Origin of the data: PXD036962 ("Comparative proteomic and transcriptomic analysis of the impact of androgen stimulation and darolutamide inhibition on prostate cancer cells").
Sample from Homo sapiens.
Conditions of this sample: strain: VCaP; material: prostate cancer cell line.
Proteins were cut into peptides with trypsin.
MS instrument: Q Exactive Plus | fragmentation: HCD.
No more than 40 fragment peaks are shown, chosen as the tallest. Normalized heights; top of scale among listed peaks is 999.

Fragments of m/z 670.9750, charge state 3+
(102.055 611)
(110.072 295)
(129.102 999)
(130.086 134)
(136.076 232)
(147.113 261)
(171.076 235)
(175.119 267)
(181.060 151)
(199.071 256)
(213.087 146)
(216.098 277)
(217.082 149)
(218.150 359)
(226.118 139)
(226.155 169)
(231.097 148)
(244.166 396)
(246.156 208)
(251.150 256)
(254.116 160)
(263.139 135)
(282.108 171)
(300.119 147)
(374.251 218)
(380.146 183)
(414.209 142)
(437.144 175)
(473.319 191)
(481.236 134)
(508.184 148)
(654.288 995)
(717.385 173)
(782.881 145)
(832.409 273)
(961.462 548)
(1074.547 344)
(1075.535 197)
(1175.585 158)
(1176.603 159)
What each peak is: 102.055 a1, 175.119 y1, 199.071 b2-H2O, 217.082 b2, 246.156 y2, 300.119 b3-H2O, 374.251 y3, 473.319 y4, 481.236 y8^2, 717.385 y6, 782.881 y14^2, 832.409 y7, 961.462 y8, 1074.547 y9, 1175.585 y10
Proposed sequence: ESTESSNTTIEDEDVKAR, confident
Theoretical neutral mass: 2009.9025 Da; Precursor error: +0.3 ppm; Bond coverage: 11 of 17; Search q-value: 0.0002; Protein: Calcium/calmodulin-dependent protein kinase type II subunit delta (CAMK2D, Q13557); Protein positions: 329-346; Residues the ladder does not order: E1-S2, T3-E4, S5-T8, E13-D14